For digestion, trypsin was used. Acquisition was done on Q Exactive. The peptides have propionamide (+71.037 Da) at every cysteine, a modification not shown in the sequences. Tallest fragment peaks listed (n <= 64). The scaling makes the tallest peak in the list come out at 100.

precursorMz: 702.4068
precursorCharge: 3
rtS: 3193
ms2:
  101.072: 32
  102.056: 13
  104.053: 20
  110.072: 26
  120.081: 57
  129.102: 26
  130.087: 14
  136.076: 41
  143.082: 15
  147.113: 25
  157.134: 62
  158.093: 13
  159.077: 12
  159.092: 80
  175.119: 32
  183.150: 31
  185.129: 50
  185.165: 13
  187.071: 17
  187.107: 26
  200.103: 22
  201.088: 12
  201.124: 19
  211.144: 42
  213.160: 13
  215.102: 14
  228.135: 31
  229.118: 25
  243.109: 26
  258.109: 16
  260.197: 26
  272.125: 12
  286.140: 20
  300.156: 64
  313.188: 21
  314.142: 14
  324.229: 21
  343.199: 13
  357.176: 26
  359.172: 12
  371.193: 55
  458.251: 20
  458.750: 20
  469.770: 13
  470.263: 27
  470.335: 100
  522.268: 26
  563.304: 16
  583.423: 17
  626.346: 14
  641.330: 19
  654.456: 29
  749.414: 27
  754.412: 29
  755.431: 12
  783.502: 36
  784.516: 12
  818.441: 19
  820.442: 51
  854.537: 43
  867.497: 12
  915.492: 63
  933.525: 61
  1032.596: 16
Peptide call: LAQAQELLAAGNAAEALPLLK (confidence 99%)
Formula: C94H161N25O29
Theoretical neutral mass: 2104.1892 Da
Mass error: +4.4 ppm
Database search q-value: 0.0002
Residues whose order the peaks leave open: L1-A2, A4-E6, A9-A13, P18-L19
Assignments: immonium Q at 101.072; immonium E at 102.056; y1-H2O at 129.102; y1-NH3 at 130.087; y1 at 147.113; a2 at 157.134; b2 at 185.129; internal AAG at 200.103; internal AGN at 243.109; y2 at 260.197; internal AAE at 272.125; b3 at 313.188; internal LPL at 324.229; y4 at 470.335; y5 at 583.423; b6 at 641.330; y6 at 654.456; b7 at 754.412; y7 at 783.502; y8 at 854.537; b8 at 867.497
Probable second peptide in the scan: ALDAVIASVTDSLK (2+, m/z 701.90): b3 at 300.156; b4 at 371.193; b5 at 470.263; y5 at 563.304; y8 at 820.442; y9 at 933.525; y10 at 1032.596